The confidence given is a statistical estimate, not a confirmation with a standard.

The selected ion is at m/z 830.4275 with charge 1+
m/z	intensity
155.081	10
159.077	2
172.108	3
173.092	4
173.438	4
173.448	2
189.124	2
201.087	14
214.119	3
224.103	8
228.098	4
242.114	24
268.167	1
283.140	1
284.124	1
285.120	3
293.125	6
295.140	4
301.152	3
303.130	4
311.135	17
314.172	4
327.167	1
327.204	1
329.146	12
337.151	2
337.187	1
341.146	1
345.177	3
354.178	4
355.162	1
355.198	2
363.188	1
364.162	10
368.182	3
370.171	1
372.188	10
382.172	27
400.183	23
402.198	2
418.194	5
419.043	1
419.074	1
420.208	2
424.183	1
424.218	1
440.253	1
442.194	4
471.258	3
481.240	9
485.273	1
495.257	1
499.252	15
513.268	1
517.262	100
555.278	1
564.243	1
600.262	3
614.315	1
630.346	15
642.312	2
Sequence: AELPGSSAV (confidence 0.99)
Mods: none
Chemical formula: C35H59N9O14
Matched intensity: 63%
Bonds covered: 6 of 8
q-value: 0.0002
From protein: Raftlin (RFTN1, Q14699)
Location: 49-57
Neutral mass: 829.420 Da
Fragment matches:
* 517.262 = y6
* 242.114 = internal-PGS
* 400.183 = internal-PGSSA
* 630.346 = y7
* 499.252 = y6-H2O
* 201.087 = b2
* 329.146 = internal-PGSS
* 155.081 = internal-PG
* 224.103 = internal-PGS-H2O
* 173.092 = a2
* 314.172 = b3
* 303.130 = internal-GSSA
* 345.177 = y4-H2O
* 189.124 = y2
* 402.198 = y5-H2O
* 159.077 = internal-SA
* 355.198 = internal-LPGS
* 420.208 = y5
* 642.312 = b7
* 555.278 = b6
* 614.315 = a7
* 363.188 = y4
* 268.167 = internal-LPG

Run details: This one is from Homo sapiens. Digestion: none; peptides measured without protease treatment. Measurements were performed with Orbitrap Fusion as the instrument.